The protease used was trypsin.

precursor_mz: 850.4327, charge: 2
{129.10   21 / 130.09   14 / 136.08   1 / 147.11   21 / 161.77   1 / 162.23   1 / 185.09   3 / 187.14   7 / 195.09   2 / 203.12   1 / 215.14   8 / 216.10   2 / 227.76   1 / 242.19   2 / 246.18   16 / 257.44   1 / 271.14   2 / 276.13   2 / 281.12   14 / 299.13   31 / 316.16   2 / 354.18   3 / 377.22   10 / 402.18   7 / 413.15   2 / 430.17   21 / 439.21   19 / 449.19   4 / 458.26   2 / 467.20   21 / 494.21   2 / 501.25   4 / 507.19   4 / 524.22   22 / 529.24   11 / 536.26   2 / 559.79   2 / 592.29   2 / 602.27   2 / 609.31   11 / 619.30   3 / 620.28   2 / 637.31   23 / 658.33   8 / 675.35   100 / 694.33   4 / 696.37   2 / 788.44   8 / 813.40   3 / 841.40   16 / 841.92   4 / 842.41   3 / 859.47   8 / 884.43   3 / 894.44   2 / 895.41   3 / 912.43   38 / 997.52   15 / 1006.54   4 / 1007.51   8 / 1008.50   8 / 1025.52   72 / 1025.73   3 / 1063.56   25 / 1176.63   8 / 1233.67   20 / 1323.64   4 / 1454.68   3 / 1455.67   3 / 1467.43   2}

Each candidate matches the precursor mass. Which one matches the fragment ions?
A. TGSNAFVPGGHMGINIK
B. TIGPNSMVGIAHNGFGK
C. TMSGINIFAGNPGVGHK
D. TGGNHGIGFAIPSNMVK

Candidate D. The matched b and y ions number 1 for A, 4 for B, 1 for C and 20 for D.

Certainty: near certain, 99%
Assignments: 129.10 [y1-H2O+]; 130.09 [y1-NH3+]; 147.11 [y1+]; 185.09 [internal PS]; 195.09 [internal HG]; 216.10 [b3+]; 246.18 [y2+]; 276.13 [internal GFA]; 281.12 [internal PSN-H2O]; 299.13 [internal PSN]; 377.22 [y3+]; 430.17 [internal PSNM]; 439.21 [a5+]; 449.19 [b5-H2O+]; 467.20 [b5+]; 507.19 [b6-NH3+]; 524.22 [b6+]; 529.24 [internal PSNMV]; 609.31 [a7+]; 619.30 [b7-H2O+]; 620.28 [b7-NH3+]; 637.31 [b7+]; 658.33 [y6-NH3+]; 675.35 [y6+]; 694.33 [b8+]; 788.44 [y7+]; 813.40 [a9+]; 841.40 [b9+]; 841.92 [p-NH3++]; 859.47 [y8+]; 884.43 [a10+]; 895.41 [b10-NH3+]; 912.43 [b10+]; 997.52 [a11+]; 1006.54 [y9+]; 1007.51 [b11-H2O+]; 1008.50 [b11-NH3+]; 1025.52 [b11+]; 1063.56 [y10+]; 1176.63 [y11+]; 1233.67 [y12+]; 1323.64 [b14+]; 1454.68 [b15+]; 1455.67 [b15+ M+1]